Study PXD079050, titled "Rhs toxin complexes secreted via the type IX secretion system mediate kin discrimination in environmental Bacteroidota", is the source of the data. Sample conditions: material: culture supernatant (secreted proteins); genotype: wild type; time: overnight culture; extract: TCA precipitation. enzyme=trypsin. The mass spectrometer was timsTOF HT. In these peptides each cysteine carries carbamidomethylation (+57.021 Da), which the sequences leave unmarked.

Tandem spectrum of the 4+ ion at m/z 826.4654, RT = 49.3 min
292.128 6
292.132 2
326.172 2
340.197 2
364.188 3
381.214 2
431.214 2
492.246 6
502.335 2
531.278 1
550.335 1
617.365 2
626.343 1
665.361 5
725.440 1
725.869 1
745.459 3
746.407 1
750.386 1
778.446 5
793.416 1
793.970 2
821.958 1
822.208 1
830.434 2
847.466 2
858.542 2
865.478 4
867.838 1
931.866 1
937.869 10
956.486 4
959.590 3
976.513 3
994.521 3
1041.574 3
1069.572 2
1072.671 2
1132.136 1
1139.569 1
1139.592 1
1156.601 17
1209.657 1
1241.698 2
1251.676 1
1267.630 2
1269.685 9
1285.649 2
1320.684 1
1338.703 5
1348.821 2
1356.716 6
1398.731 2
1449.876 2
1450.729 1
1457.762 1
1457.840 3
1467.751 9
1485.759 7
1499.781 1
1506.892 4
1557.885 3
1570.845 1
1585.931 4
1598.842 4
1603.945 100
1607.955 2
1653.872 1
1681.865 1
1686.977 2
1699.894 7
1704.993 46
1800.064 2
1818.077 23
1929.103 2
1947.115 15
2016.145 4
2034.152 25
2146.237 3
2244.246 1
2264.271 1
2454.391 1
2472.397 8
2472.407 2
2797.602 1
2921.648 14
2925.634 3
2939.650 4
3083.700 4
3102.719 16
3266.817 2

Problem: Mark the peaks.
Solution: 292.128 int YQ | 326.172 int PID | 340.197 int PNK | 364.188 b3 | 431.214 int SELT | 492.246 b4 | 502.335 y4 | 550.335 int PNKPI | 617.365 y5 | 626.343 b11-H2O++ | 665.361 int PNKPID | 725.440 y12++ | 745.459 y6 | 793.970 y14-NH3++ | 821.958 p-H2O++++ | 822.208 p-NH3++++ | 858.542 y7 | 937.869 y25+++ | 959.590 y8 | 1041.574 b9 | 1072.671 y9 | 1139.569 b10-NH3 | 1156.601 b10 | 1241.698 a11 | 1251.676 b11-H2O | 1269.685 b11 | 1338.703 b12-H2O | 1348.821 y11 | 1356.716 b12 | 1449.876 y12 | 1457.762 a13 | 1467.751 b13-H2O | 1485.759 b13 | 1506.892 y13 | 1570.845 a14 | 1585.931 y14-H2O | 1598.842 b14 | 1603.945 y14 | 1686.977 y15-H2O | 1699.894 b15 | 1704.993 y15 | 1800.064 y16-H2O | 1818.077 y16 | 1929.103 y17-H2O | 1947.115 y17 | 2016.145 y18-H2O | 2034.152 y18 | 2244.246 y20-H2O | 2454.391 y22-H2O | 2472.397 y22 | 2921.648 y26-H2O | 2939.650 y26 | 3102.719 y27

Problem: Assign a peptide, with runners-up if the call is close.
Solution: SIYQPNKPIDISELTPGTYILTIKDKNIK
Confidence in the match: confident

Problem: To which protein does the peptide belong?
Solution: Aminopeptidase N (D1632_13225, A0A3M7L965), residues 609 to 637.

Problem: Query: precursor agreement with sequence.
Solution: The m/z should be 826.4616 in theory, so the error is +4.6 ppm.

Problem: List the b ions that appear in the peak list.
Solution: b3, b4, b9, b10, b11, b12, b13, b14 and b15.